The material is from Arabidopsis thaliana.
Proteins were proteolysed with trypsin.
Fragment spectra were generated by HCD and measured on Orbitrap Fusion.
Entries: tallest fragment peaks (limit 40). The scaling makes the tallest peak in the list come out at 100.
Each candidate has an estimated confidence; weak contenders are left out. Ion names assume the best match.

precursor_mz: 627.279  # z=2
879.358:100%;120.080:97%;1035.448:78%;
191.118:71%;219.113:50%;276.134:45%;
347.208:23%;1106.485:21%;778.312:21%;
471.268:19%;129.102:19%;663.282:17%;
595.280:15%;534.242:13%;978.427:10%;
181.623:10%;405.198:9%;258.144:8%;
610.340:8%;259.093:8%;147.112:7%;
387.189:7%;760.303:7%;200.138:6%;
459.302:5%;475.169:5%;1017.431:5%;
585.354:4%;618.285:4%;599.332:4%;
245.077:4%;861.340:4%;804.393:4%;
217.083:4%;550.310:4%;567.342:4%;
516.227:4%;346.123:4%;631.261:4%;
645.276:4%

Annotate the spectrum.
147.11 y1 +K | 405.20 y3 +EE | 534.24 y4 +E | 663.28 y5 +E | 778.31 y6 +D | 879.36 y7 +T | 978.43 y8 +V | 1035.45 y9 +G | 1106.49 y10 +A | 219.11 b2 +FA | 276.13 b3 +G | 129.10 y1-H2O | 258.14 y2-H2O | 387.19 y3-H2O | 516.23 y4-H2O | 645.28 y5-H2O | 760.30 y6-H2O | 861.34 y7-H2O | 1017.43 y9-H2O | 191.12 a2 | 217.08 int TD | 245.08 int DE | 259.09 int EE | 346.12 int TDE | 475.17 int TDEE | 120.08 imm. F

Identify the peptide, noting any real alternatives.
FAGVTDEEEEK, 99%

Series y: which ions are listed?
y1, y3, y4, y5, y6, y7, y8, y9 and y10.

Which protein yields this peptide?
Tocopherol O-methyltransferase, chloroplastic (VTE4, Q9ZSK1), residues 115 to 125 (shared; other genes: 2).

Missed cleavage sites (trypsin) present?
There are none.